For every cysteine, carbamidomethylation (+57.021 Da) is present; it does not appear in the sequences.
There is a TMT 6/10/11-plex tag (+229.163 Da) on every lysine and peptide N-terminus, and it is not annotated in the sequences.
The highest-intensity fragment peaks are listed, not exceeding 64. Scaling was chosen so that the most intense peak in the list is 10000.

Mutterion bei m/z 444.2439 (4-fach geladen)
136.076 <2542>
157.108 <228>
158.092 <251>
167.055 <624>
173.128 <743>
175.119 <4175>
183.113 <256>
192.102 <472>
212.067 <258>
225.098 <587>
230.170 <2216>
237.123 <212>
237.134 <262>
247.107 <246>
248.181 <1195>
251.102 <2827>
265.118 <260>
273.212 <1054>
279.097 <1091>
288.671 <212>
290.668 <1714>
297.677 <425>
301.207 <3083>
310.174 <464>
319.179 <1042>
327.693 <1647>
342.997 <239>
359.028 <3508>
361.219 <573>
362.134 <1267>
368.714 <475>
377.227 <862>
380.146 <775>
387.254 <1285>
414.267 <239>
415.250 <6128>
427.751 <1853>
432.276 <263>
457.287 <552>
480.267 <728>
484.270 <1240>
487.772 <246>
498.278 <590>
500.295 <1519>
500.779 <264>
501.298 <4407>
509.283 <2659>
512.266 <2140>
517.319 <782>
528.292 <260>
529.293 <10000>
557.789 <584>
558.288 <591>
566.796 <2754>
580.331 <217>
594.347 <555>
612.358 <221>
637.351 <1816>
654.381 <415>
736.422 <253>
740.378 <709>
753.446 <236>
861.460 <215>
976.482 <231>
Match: ANNIDYTVHSVRR 99%
Elemental formula: C73[13C]4H125N24[15N]O23 | Theoretical neutral mass: 1772.9485 Da | Error: -1.1 ppm | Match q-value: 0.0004 | Organism: Homo sapiens | Stretches of unproven order: S10-R12
Ion assignments: 136.076 immonium Y; 157.108 y1-H2O+; 158.092 y1-NH3+; 175.119 y1+; 225.098 int HS; 230.170 intact tag; 237.123 int YT-CO; 237.134 int VH; 247.107 int YT-H2O; 251.102 int DY-CO; 265.118 int YT; 273.212 a1+; 279.097 int DY; 301.207 b1+; 319.179 y5-NH3++; 327.693 y5++; 362.134 int DYT-H2O; 368.714 y6-NH3++; 377.227 y6++; 380.146 int DYT; 387.254 a2+; 415.250 b2+; 427.751 y7++; 480.267 int HSVR; 500.295 y4-NH3+; 501.298 a3+; 509.283 y8++; 512.266 b3-NH3+; 517.319 y4+; 529.293 b3+; 557.789 y9-H2O++; 558.288 y9-NH3++; 566.796 y9++; 637.351 y5-NH3+; 654.381 y5+; 736.422 y6-NH3+; 740.378 b5-NH3+; 753.446 y6+

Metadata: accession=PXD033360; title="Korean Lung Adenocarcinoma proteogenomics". Sample source (organism): Homo sapiens. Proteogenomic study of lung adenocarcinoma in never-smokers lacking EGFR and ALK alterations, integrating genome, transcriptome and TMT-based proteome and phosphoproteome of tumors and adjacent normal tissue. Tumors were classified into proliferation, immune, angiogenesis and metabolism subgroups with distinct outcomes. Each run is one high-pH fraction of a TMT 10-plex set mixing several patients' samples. Sample details: material: lung tissue; clinical group: never-smoker lung adenocarcinoma without EGFR or ALK alteration; extract: tryptic peptides, high-pH reversed-phase fraction, global proteome; fraction: 11. Digestion enzyme: trypsin. The mass spectrometer used was Q Exactive, with HCD as the fragmentation method.